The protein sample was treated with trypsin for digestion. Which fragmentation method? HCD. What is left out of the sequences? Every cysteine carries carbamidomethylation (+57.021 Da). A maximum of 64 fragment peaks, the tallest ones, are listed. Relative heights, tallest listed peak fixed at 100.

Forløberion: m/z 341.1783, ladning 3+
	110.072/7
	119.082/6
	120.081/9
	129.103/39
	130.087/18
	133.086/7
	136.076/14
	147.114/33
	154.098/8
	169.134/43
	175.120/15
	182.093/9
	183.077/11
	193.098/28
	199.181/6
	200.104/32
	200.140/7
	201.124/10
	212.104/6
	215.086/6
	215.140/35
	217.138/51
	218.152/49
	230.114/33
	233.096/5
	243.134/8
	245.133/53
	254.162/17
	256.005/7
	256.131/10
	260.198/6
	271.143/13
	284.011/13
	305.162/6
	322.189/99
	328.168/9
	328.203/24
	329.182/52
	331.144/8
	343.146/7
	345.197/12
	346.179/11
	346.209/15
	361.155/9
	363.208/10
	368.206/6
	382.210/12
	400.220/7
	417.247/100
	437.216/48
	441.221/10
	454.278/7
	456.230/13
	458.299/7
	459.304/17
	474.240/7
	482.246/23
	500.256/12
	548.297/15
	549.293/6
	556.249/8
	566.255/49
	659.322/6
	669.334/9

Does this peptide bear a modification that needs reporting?
No reportable modification.

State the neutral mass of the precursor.
1020.513 Da, the result of (m/z minus 1.00728) times 3.

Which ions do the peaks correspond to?
129.103	y1-H2O
130.087	y1-NH3
147.114	y1
200.140	y2-H2O
201.124	y2-NH3
217.138	a2
218.152	y2
245.133	b2
271.143	internal-AQA
328.168	b3-H2O
329.182	y3-NH3
331.144	internal-QMA
343.146	internal-MTQ-H2O
346.179	b3
346.209	y3
361.155	internal-MTQ
400.220	y4-NH3
417.247	y4
456.230	b4-H2O
474.240	b4
659.322	y6-NH3

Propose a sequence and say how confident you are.
LMTQMAQAK 99%

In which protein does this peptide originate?
Tripartite motif-containing protein 44 (TRIM44, Q96DX7), residues 306 to 314.

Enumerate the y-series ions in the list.
y1, y2, y3 and y4.

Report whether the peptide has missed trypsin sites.
No missed cleavages.

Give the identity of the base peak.
Ion: y4. m/z: 417.247. Corresponds to the last 4 residues (AQAK), charge 1+.